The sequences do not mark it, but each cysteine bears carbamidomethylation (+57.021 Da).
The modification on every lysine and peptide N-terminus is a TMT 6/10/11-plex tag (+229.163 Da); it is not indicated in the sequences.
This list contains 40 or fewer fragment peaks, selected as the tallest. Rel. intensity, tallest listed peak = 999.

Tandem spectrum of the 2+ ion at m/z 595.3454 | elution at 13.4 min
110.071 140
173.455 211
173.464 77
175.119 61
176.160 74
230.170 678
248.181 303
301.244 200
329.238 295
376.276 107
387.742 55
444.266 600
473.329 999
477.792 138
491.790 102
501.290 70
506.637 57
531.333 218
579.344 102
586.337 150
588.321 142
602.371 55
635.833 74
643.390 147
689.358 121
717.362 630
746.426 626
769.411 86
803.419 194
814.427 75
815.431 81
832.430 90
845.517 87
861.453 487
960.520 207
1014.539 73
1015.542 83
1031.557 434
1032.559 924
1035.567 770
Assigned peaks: 230.170 = cleaved tag, 301.244 = a1, 329.238 = b1, 376.276 = y1, 444.266 = b2, 473.329 = y2, 501.290 = b3, 586.337 = p-18^2, 588.321 = b4, 602.371 = y3, 717.362 = b5, 746.426 = y5, 861.453 = y6
Rank 1: VDGSEPK
Match confidence: 99%
Other possibilities: -
Modified residues: only the fixed ones
Elemental formula: C46[13C]8H90N10[15N]2O17
Theoretical neutral mass: 1188.6756 Da
Precursor error: +0.5 ppm
Bonds covered: 6 of 6
Protein's organism: Homo sapiens

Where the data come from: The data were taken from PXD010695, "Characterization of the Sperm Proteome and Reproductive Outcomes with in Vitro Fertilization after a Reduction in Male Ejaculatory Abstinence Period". The sample analysed here came from Homo sapiens. Sample conditions: material: sperm from semen; clinical group: normal. The protein sample was treated with trypsin for digestion. Instrument used: Orbitrap Fusion. Fragmentation used: HCD.